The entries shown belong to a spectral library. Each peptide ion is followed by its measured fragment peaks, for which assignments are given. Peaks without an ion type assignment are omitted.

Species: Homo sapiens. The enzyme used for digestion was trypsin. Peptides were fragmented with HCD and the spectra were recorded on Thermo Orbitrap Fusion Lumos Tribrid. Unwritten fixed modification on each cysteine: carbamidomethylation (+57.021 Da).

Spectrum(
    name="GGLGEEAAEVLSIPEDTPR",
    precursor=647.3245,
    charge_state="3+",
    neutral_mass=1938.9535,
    MZ=[143.118,171.112,173.128,175.118,183.112,199.107,201.086,201.122,227.102,229.118,255.144,272.170,300.156,316.113,342.128,357.674,373.219,387.148,396.187,401.166,443.176,488.246,525.225,543.244,596.261,599.282,614.277,617.289,685.314,697.318,714.340,796.348,814.358,827.421,895.412,913.426,914.452,1027.539],
    ab=[0.024,0.016,0.040,0.041,0.043,0.054,0.024,0.089,0.046,0.025,0.067,0.045,0.026,0.022,0.047,0.265,0.175,0.020,0.019,0.026,0.031,0.126,0.019,0.024,0.024,0.022,0.045,0.151,0.040,0.059,1.000,0.044,0.130,0.048,0.047,0.100,0.203,0.039],
    annotation=["internal-GL-CO","internal-GL","internal-LS-CO","y1","internal-LS-H2O","internal-TP","internal-EA","internal-LS","internal-PE","internal-EV","y2-NH3","y2","internal-LGE","internal-GEE","internal-PED","y6++","y3","internal-GEEA","b5-H2O","internal-EEAA","internal-PEDT","y4","b6-H2O","b6","b7-H2O","y5-H2O","b7","y5","b8","y6-NH3","y6","b9-H2O","b9","y7","b10-H2O","b10","y8","y9"]
)
Estimated probability: 0.99